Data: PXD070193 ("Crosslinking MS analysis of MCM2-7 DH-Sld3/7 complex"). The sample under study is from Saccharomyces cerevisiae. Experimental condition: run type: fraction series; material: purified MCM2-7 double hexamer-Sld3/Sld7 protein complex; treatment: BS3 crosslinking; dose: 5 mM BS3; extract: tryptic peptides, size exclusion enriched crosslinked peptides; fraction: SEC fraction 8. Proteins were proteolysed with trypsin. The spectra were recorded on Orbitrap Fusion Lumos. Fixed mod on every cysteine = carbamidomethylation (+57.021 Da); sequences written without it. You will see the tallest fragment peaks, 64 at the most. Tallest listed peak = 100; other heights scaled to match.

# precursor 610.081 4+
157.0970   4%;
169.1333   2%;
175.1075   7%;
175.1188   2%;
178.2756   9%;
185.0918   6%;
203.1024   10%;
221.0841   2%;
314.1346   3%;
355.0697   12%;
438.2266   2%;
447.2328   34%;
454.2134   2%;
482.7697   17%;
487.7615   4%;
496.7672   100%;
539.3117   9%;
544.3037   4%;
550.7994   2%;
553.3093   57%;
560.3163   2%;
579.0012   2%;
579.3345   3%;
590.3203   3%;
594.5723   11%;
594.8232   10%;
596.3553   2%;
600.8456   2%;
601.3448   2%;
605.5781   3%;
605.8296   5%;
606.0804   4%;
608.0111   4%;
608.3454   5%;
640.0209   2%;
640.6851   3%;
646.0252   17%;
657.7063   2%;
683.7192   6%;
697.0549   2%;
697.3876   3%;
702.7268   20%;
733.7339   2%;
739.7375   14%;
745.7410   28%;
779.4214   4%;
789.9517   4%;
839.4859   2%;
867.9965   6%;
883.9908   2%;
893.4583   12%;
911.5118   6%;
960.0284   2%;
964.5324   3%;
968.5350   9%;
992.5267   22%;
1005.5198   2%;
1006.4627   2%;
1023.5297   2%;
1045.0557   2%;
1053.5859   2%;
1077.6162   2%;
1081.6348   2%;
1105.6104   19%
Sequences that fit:
1. TTEGLNSGVTGLRSLGVRDLTYK [0.90]
Elemental formula: C104H177N31O36; Explained intensity: 29%; Backbone bonds with an ion: 9 of 22; From protein: DNA replication licensing factor MCM6 (MCM6, P53091); Position in protein: 429-451; Taxon: Saccharomyces cerevisiae; Measured neutral mass: 2436.295 Da
Ions assigned:
a2: 175.1075
b2-H2O: 185.0918
b2: 203.1024
b3-H2O: 314.1346
y16+++: 579.0012
y16+++ 13C: 579.3345
precursor-H2O++++: 605.5781
precursor-NH3++++: 605.8296
precursor-NH3++++ 13C: 606.0804
y17+++: 608.0111
y17+++ 13C: 608.3454
y18+++: 646.0252
y19+++: 683.7192
y20+++: 702.7268
y21+++: 745.7410
y22+++: 779.4214
y14++: 789.9517
y15++: 839.4859
y16++: 867.9965
y17++: 911.5118
y18-NH3++: 960.0284
y18++: 968.5350
y20++: 1053.5859